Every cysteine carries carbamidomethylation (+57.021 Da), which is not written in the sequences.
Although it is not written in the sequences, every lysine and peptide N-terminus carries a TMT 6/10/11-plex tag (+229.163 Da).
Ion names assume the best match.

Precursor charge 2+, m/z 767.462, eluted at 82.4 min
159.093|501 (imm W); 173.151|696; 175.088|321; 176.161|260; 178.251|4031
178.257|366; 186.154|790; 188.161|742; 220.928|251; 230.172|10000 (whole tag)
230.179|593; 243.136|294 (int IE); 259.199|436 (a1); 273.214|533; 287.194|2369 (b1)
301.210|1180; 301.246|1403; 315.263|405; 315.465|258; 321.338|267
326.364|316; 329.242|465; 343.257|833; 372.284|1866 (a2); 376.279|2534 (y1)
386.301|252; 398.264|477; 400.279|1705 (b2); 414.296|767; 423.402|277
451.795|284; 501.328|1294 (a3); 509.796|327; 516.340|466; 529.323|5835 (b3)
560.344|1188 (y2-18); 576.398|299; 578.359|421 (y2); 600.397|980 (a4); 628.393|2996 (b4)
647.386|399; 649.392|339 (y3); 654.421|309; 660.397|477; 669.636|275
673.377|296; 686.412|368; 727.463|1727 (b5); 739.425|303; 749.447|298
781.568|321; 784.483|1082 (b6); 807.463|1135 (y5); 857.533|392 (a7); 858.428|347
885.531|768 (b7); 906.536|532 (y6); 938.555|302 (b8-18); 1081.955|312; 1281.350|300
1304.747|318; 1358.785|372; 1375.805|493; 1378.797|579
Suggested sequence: GIEVVGTAW(ox)K
Chance of being right: 0.90
Molecular formula: C65[13C]8H118N14[15N]2O19
Calculated mass: 1532.8968 Da
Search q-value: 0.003
Organism: Desulfitobacterium hafniense
Observed mass: 1532.909 Da
Residues the ladder does not order: none

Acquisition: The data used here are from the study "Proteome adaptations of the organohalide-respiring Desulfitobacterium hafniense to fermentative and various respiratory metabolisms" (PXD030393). Species sampled: Desulfitobacterium hafniense DCB-2. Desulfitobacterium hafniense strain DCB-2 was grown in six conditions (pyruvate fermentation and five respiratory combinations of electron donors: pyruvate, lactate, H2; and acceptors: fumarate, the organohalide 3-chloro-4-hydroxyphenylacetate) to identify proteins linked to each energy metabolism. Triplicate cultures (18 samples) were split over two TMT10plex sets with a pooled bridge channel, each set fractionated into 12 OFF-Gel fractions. Experimental condition: strain: DCB-2; material: cells; extract: OFF-Gel peptide fraction; fraction: 07. Digestion protease: trypsin. Fragment spectra were generated by HCD and measured on Orbitrap Fusion Lumos.